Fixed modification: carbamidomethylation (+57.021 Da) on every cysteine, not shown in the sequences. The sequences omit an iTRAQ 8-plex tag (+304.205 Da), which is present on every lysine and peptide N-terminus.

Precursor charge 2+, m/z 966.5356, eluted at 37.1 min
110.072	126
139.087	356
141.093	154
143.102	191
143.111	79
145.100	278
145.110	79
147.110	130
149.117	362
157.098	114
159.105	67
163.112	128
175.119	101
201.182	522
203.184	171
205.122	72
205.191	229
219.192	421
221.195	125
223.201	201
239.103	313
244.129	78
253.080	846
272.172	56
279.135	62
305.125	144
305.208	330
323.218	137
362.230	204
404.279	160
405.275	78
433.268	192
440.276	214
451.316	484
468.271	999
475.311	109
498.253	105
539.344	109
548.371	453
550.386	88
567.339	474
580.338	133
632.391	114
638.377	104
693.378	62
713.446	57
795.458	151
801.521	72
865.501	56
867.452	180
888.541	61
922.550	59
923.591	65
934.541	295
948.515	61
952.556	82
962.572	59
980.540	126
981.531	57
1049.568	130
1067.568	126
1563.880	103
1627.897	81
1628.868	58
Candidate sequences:
#1 GAFTGEISPAM[Oxidation]VK (confidence 0.99)
Modified residues: oxidation on M11; Precursor mass error: -4.2 ppm; Explained intensity: 27%; Cleavages seen: 8 of 12; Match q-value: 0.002; From protein: Triosephosphate isomerase (TIM, K0E682); Location: 73-85; Protein's organism: Penaeus vannamei; Observed mass: 1931.057 Da; Stretches of unproven order: T4-E6, P9-M11
Peak annotations:
y1 451.316
y2 550.386
y5 865.501
y6 952.556
b1 362.230
b2 433.268
b3 580.338
b6 867.452
b7 980.540
b8 1067.568
y6-CH4SO 888.541
y6-H2O 934.541
y6-NH3^2 468.271
b8-H2O 1049.568
a2 405.275

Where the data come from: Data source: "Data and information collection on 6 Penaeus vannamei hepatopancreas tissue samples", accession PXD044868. Sample species: Penaeus vannamei. The sample: material: hepatopancreas; treatment: white spot syndrome virus infection; time: 12 h post infection. Proteins were subjected to digestion with trypsin. MS instrument: Q Exactive HF.